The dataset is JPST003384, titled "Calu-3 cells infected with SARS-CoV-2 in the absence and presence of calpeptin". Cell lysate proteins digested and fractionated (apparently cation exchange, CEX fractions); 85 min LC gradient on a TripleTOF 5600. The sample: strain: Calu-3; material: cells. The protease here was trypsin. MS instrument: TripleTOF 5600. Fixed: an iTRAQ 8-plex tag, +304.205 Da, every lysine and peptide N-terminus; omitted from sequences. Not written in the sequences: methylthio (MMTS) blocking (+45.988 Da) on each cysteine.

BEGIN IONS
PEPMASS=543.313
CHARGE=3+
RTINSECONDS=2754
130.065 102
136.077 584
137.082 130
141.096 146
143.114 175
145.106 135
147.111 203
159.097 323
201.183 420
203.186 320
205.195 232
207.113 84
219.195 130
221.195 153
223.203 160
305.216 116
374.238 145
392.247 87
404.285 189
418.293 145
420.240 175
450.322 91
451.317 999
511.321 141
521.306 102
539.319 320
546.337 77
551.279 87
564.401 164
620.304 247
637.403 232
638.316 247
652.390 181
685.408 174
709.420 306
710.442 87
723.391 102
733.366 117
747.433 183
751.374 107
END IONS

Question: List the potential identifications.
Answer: SFLGYASFK
Confidence: high
Alternatives: none found

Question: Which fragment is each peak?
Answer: 451.317 = y1 | 136.077 = Imm-Y | 539.319 = b2 | 709.420 = b4 | 652.390 = b3 | 685.408 = y3 | 511.321 = a2 | 137.082 = Imm-Y isotope | 521.306 = b2-H2O | 392.247 = b1

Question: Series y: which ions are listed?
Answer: y1 and y3.

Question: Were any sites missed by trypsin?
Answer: No, none.

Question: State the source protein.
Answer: Inositol polyphosphate 4-phosphatase type II (INPP4B, O15327), residues 143 to 151.

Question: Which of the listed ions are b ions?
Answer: b1, b2, b3 and b4.